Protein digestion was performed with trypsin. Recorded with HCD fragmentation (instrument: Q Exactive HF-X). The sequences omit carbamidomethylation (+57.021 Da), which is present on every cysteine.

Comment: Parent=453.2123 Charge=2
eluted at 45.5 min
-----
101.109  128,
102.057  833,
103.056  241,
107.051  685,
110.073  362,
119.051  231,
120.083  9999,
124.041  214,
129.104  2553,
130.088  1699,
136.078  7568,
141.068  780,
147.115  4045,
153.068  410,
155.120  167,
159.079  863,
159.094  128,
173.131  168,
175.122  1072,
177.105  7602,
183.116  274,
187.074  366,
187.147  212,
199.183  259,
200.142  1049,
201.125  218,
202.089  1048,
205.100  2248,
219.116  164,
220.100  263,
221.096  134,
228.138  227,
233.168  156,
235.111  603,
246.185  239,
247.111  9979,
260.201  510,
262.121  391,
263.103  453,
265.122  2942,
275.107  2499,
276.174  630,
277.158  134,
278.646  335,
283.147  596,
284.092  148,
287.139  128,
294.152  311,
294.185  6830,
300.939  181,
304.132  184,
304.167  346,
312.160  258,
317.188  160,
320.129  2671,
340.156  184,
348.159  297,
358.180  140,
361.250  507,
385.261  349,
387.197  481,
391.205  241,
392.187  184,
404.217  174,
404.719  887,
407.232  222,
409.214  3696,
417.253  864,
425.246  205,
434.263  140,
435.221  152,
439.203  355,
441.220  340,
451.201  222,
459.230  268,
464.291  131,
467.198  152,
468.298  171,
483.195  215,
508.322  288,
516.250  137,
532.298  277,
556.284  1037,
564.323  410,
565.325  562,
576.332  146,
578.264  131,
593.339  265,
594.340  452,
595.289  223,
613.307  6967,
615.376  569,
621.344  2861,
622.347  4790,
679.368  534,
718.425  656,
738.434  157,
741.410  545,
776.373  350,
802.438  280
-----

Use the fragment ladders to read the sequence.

Precursor at m/z 453.2123 and 2+, hence neutral mass 904.410 Da.

y ions read from the C-terminal end; the starting point is water plus a proton (19.018):
y1 147.115: +128.097 = K
y2 294.185: +147.070 = F
y3 409.214: +115.029 = D
y4 556.284: +147.070 = F
y5 613.307: +57.023 = G
y6 776.373: +163.066 = Y
How far from the last y ion to MH+? 129.04 = E

The peptide assignment is EYGFDFK, for which the calculated mass is 904.397 Da.

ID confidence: confident
Assignments: immonium K (101.109), a_1 (102.057), immonium F (120.083), y_1-18 (129.104), y_1-17 (130.088), immonium Y (136.078), y_1 (147.115), internal GF-28 (177.105), internal GF (205.100), internal YG (221.096), a_2 (265.122), b_2-18 (275.107), y_2-18 (276.174), y_2-17 (277.158), y_4^2 (278.646), y_2 (294.185), internal GFD (320.129), y_3-18 (391.205), y_3-17 (392.187), y_3 (409.214), internal GFDF (467.198), internal YGFD (483.195), y_4 (556.284), y_5 (613.307), y_6 (776.373)